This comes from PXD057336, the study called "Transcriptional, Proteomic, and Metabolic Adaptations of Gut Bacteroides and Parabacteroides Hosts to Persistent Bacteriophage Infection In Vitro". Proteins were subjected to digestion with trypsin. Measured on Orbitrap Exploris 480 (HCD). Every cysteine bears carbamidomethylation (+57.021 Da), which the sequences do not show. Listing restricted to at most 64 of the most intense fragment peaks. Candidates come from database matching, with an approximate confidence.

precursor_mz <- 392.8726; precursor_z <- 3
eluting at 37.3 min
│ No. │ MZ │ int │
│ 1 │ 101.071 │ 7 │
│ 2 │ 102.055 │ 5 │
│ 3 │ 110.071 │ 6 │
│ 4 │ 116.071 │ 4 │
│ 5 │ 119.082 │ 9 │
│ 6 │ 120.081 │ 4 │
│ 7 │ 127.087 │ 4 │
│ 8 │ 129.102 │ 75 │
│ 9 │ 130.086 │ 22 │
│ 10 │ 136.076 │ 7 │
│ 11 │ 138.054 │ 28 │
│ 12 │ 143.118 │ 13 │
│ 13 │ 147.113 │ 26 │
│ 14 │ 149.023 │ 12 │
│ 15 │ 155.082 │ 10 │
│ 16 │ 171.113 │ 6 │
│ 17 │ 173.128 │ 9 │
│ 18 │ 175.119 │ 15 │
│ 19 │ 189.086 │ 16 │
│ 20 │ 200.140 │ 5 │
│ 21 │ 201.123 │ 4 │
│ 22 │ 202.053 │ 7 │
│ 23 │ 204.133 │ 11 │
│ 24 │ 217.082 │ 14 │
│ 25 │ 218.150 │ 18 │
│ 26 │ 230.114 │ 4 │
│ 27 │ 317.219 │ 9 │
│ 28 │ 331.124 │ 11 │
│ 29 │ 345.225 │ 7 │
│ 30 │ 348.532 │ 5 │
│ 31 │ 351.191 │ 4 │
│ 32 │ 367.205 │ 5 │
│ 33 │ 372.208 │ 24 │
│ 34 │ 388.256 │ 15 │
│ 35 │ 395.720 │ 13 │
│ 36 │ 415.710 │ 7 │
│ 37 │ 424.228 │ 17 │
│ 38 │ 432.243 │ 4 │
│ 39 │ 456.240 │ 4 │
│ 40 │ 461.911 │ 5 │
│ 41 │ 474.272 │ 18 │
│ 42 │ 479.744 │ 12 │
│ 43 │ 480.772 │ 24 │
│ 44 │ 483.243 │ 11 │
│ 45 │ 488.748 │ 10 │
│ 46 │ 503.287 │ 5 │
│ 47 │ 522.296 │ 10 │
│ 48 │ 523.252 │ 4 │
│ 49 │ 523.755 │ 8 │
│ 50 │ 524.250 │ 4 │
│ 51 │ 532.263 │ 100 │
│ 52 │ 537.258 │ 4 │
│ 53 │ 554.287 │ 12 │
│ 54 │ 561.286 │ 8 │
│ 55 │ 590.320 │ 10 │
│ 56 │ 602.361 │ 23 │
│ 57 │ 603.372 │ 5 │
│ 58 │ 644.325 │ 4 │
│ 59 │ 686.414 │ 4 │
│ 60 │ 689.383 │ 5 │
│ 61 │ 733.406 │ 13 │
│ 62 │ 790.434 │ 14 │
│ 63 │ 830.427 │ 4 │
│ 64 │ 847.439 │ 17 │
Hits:
#1 LSENMKEAVR 0.99
Modified residues: none; Formula: C48H85N15O17S; Theoretical neutral mass: 1175.5969 Da; Explained intensity: 36%; Bond coverage: 8 of 9; Measured neutral mass: 1175.596 Da
Ions assigned: 175.119 y1, 345.225 y3, 474.272 y4, 602.361 y5, 733.406 y6, 367.205 y6++, 847.439 y7, 424.228 y7++, 488.748 y8++, 532.263 y9++, 201.123 b2, 830.427 y7-NH3, 415.710 y7-NH3++, 479.744 y8-H2O++, 523.755 y9-NH3++, 173.128 a2, 331.124 internal SEN, 102.055 imm(E)
Probably co-isolated: AM(+15.99)GITKEDIGK [z=3] - 147.113 y1, 204.133 y2, 317.219 y3, 432.243 y4, 561.286 y5, 689.383 y6, 790.434 y7